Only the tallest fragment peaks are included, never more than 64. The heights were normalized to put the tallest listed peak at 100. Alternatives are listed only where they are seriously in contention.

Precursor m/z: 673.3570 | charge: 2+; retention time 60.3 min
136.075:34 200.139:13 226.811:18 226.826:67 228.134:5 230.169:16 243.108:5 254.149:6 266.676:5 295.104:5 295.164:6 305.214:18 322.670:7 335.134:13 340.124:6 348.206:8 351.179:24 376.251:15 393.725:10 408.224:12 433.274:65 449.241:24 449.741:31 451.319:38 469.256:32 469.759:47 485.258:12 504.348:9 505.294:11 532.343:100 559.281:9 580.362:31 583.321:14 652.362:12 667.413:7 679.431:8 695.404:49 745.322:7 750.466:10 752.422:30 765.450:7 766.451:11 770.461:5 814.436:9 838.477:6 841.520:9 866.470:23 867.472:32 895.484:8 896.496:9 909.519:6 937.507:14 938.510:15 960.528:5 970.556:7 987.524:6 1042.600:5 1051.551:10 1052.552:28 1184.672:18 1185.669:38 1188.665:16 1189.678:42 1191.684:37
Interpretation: [+304.2071]-QVYGNANLY 0.99
Modified residues: a TMTpro tag on the N-terminus; Calculated monoisotopic mass: 1344.6999 Da; Precursor mass error: -0.3 ppm; Explained intensity: 34%; Bonds covered: 7 of 8; Neutral mass: 1344.699 Da; Peptide ends: one end was not made by the enzyme; Stretches of unproven order: L8-Y9
Peaks accounted for:
immonium Y 136.075
internal-GNA 243.108
y2 295.164
cleaved tag 305.214
internal-YGN 335.134
b1 433.274
a2 504.348
b2 532.343
a3 667.413
b3 695.404
b4 752.422
a5 838.477
b5 866.470
b6 937.507
b6 iso1 938.510
b7 1051.551

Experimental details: Peptides were produced with trypsin as the protease. These spectra were measured on Orbitrap Fusion Lumos.